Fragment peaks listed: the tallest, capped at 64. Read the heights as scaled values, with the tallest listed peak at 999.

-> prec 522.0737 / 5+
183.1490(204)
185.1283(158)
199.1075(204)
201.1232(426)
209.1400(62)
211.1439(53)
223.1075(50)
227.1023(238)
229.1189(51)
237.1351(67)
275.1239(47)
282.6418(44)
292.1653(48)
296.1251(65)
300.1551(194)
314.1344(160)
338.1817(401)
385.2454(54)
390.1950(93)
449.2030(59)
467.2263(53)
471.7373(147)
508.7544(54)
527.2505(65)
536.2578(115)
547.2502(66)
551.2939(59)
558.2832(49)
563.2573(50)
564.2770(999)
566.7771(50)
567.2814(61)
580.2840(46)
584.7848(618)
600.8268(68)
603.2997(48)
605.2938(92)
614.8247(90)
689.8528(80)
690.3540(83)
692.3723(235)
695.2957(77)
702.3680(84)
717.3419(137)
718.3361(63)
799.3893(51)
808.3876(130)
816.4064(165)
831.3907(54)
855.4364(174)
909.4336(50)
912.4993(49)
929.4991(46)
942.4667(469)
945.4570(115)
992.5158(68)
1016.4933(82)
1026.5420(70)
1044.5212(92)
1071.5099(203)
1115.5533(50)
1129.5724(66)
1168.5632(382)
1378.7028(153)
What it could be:
* IADINSQLHHVPLPESYKPEYR (prob. 99%)
Matched intensity: 77%
Bond coverage: 13 of 21
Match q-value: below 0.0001
Residues whose order the peaks leave open: I1-A2, I4-H9, P12-L13, Y21-R22
Peak labels: 183.15 internal PL-CO | 185.13 b2 | 199.11 internal PE-CO | 201.12 internal DI-CO | 209.14 internal HV-CO | 211.14 internal PL | 227.10 internal PE | 229.12 internal DI | 237.14 internal HV | 275.12 internal HH | 282.64 y4++ | 292.17 internal YK | 296.13 internal PES-H2O | 300.16 b3 | 314.13 internal PES | 338.18 y2 | 390.20 y9+++ | 467.23 y3 | 471.74 y7++ | 527.25 y8-H2O++ | 536.26 y8++ | 547.25 y4-NH3 | 564.28 y4 | 584.78 y9++ | 605.29 internal PESYK | 614.82 b11++ | 689.85 y11++ | 690.35 y11++ isotope | 692.37 y5 | 855.44 y6 | 942.47 y7 | 992.52 b9 | 1071.51 y8 | 1129.57 b10 | 1168.56 y9 | 1378.70 y11

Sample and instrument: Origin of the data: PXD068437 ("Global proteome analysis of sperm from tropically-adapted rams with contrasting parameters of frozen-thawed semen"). In terms of species, the sample is from Ovis aries. Recorded for this sample: strain: hair sheep. Peptides were generated by digestion with trypsin. MS instrument: Q Exactive Plus.